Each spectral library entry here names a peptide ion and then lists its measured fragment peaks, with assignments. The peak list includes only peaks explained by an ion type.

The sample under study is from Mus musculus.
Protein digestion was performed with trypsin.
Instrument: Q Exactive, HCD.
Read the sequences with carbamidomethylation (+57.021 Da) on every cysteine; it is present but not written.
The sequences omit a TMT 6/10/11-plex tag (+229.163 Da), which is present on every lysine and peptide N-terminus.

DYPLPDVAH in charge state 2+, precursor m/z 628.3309
156.0769; 100% y1
110.0717; 69% H immonium
508.2611; 34% b2
345.1973; 30% b1
930.4775; 26% b6
718.3972; 23% b4
213.0871; 21% PD internal
227.1140; 20% y2
605.3133; 15% b3
209.1034; 13% y2-H2O
480.2662; 10% a2
690.4028; 10% a4
230.1705; 10% whole tag
312.1557; 6% PDV internal
136.0758; 4% Y immonium
1029.5437; 4% b7
185.0922; 3% PD-CO internal
326.1837; 3% y3
383.1937; 2% PDVA internal
538.2644; 2% y5
1101.5886; 2% b8 iso1
1100.5797; 2% b8
Probability correct: 99%

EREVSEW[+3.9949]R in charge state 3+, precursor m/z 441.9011
175.1192; 100% y1
365.1936; 86% y2
627.3313; 58% b3-NH3
581.2682; 56% y4
348.1668; 44% y2-NH3
112.0874; 33% R-NH3 immonium
258.1604; 31% b2^2+
230.1703; 31% whole tag
498.2881; 30% b2-NH3
102.0555; 29% E immonium
158.0927; 27% y1-NH3
480.2545; 27% b6^2+
359.2130; 25% b1
322.6824; 24% b3^2+
680.3365; 15% y5
Probability correct: 90%

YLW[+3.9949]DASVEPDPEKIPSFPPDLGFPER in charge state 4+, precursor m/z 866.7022
230.1704; 100% whole tag
718.3890; 49% y6
506.3181; 46% b2
514.2648; 43% y9^2+
811.4185; 42% b4
951.4777; 39% b6-H2O
213.0871; 37% PD internal
584.3610; 37% PEK internal
393.2336; 35% b1
175.1191; 33% y1
930.4687; 27% y8
120.0812; 24% F immonium
1027.5219; 23% y9
185.0922; 23% PS internal
697.4467; 23% PEKI internal
1359.6769; 21% y12 iso1
969.4890; 20% b6
882.4577; 20% b5
1358.6748; 18% y12
167.0817; 16% PS-H2O internal
605.3047; 16% y5
227.1028; 15% EP internal
401.2140; 14% y3
1028.0609; 13% y16^2+
696.3931; 12% b3
909.5269; 12% PDPEKI internal
833.4166; 12% y7
310.1396; 11% PDP internal
Probability correct: 90%